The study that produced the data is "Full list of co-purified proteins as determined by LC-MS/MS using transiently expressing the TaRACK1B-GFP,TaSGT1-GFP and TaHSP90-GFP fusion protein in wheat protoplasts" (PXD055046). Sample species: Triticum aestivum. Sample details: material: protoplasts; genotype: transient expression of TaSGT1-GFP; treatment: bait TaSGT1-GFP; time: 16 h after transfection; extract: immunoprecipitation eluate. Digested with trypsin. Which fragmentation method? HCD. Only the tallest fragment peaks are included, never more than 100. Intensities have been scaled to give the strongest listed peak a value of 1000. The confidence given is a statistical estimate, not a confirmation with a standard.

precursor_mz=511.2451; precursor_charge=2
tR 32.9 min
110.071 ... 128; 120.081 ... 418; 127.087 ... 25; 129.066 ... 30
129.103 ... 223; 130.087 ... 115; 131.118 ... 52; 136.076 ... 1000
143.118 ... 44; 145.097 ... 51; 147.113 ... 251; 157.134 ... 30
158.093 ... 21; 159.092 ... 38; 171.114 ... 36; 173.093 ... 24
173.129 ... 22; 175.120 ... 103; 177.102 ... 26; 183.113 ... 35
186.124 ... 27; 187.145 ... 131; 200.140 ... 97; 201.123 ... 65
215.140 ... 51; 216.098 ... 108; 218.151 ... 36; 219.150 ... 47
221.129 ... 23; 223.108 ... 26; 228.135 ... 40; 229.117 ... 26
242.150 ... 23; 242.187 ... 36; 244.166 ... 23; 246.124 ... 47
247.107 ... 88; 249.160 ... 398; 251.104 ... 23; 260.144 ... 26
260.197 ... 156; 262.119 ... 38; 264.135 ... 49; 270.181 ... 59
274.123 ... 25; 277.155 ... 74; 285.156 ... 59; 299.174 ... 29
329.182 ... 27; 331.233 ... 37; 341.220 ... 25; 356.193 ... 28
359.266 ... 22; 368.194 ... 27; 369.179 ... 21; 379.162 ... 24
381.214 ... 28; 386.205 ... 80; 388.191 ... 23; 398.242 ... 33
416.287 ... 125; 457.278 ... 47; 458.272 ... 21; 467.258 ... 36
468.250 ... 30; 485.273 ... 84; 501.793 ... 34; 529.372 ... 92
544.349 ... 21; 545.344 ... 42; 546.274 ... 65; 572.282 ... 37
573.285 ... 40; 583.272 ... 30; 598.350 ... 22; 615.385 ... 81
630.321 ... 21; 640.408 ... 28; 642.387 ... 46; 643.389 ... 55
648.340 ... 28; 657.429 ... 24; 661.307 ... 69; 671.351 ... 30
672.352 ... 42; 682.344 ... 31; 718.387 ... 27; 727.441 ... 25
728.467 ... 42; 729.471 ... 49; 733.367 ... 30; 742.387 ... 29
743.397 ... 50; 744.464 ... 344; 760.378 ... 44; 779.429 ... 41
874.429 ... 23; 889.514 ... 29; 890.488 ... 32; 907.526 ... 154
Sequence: FNVDGQWR, probability 0.90
PTMs: none
Chemical formula: C46H64N14O13
Error: -2.0 ppm
Matched intensity: 12%
Bonds covered: 5 of 7
Measured neutral mass: 1020.476 Da
Peak labels: 120.081 is imm F, 158.093 is y1-NH3, 159.092 is imm W, 175.120 is y1, 262.119 is b2, 546.274 is y4, 661.307 is b6, 760.378 is y6, 874.429 is y7
Probably co-isolated: IYSQIGVIK/2 at m/z 510.81, with 147.113 is y1, 260.197 is y2, 277.155 is b2, 359.266 is y3, 416.287 is y4, 529.372 is y5, 657.429 is y6, 744.464 is y7, 907.526 is y8